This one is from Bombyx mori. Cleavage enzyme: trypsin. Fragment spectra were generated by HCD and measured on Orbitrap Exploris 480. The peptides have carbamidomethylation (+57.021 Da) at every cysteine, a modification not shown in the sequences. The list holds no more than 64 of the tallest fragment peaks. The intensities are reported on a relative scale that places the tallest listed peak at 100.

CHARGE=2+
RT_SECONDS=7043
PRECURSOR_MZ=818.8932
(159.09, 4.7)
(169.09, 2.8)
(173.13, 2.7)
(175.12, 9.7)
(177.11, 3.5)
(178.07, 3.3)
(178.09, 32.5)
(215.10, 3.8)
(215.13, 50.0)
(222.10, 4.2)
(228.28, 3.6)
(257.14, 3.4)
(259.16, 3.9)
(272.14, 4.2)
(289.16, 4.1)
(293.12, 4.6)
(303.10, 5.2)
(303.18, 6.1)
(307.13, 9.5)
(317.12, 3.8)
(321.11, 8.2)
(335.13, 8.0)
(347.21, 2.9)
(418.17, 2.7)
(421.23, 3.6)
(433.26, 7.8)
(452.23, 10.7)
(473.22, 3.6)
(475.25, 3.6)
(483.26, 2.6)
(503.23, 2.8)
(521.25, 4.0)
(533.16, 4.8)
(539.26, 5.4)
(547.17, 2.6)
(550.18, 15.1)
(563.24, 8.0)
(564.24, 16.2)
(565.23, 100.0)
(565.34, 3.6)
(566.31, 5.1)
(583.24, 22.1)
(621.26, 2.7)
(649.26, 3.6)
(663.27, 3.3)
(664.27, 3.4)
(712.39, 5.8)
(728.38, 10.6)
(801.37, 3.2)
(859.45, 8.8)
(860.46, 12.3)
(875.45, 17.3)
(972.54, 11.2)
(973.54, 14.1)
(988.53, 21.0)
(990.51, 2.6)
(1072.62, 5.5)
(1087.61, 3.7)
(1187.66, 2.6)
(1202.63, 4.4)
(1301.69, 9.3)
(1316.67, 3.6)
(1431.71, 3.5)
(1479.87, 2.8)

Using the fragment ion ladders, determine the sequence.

From precursor m/z 818.8932 and charge 2+, the neutral mass comes to 1635.772 Da.

y ladder, read from the C-terminal end, beginning with water plus a proton (19.018):
y1 175.12: +156.10 = R
y2 289.16: +114.04 = N
y3 452.23: +163.07 = Y
y5 728.38: +276.15 = possibly L/I + Y
y6 875.45: +147.07 = F
y7 988.53: +113.08 = L/I
y8 1087.61: +99.08 = V
y9 1202.63: +115.02 = D
y10 1316.67: +114.04 = N
y11 1431.71: +115.04 = D
From the end of the y ladder to the whole peptide (MH+): 205.07 = Y with the terminal +42.01

Take a proton (1.007) as the start and read the b series from the N-terminus:
b? 321.11: +320.10 = a gap (residues unknown)
b? 550.18: +229.07 = possibly D + N
b? 649.26: +99.08 = V

What the steps support is (ac)-YDNDVLF[gap 276.15]YNR; they leave the rest open. Any L could be I.

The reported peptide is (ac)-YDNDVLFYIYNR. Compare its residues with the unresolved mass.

Gap 276.15 -> YI (276.147)
Its calculated mass is 1635.757 Da, and the precursor gives 1635.772.

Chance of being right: 0.85
Peak assignments: 175.12 y1; 178.09 a1; 272.14 y2-NH3; 289.16 y2; 293.12 a2; 303.10 b2-H2O; 321.11 b2; 452.23 y3; 533.16 b4-NH3; 550.18 b4; 621.26 a5; 649.26 b5; 728.38 y5; 875.45 y6; 988.53 y7; 1087.61 y8; 1202.63 y9; 1316.67 y10; 1431.71 y11